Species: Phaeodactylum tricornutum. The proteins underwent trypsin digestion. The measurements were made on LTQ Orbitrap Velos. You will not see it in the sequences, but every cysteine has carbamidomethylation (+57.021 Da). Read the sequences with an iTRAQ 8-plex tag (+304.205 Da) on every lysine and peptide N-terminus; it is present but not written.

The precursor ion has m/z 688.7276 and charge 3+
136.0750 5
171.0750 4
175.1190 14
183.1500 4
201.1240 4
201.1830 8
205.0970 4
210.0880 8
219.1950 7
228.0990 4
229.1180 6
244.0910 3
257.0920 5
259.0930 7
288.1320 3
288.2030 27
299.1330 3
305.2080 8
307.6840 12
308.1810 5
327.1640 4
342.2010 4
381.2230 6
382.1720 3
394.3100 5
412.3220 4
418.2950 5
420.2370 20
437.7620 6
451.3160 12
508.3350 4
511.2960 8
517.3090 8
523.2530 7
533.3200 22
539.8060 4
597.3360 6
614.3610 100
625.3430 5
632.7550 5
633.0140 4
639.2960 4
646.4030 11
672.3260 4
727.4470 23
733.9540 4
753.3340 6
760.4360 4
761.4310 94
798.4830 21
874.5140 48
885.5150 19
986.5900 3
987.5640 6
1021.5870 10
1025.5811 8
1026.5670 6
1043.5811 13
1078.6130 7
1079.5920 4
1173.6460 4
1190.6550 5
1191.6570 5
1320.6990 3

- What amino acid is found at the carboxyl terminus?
  Arginine, written R.

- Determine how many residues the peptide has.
  The peptide is 17 residues long.

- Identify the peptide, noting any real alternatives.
  DILDIFGTSALPSAALR (very strong, 99%)

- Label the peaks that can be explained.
  y1 at 175.12, LD-CO internal at 201.12, FG internal at 205.10, LD internal at 229.12, y2 at 288.20, y6++ at 307.68, PSAA internal at 327.16, ILD internal at 342.20, b1 at 420.24, y5 at 517.31, b2 at 533.32, y6-NH3 at 597.34, y6 at 614.36, b3 at 646.40, y7 at 727.45, b4 at 761.43, y8 at 798.48, b5 at 874.51, y9 at 885.52, b6 at 1021.59, y11-H2O at 1025.58, y11-NH3 at 1026.57, y11 at 1043.58, b7 at 1078.61, y12 at 1190.66, y12 isotope at 1191.66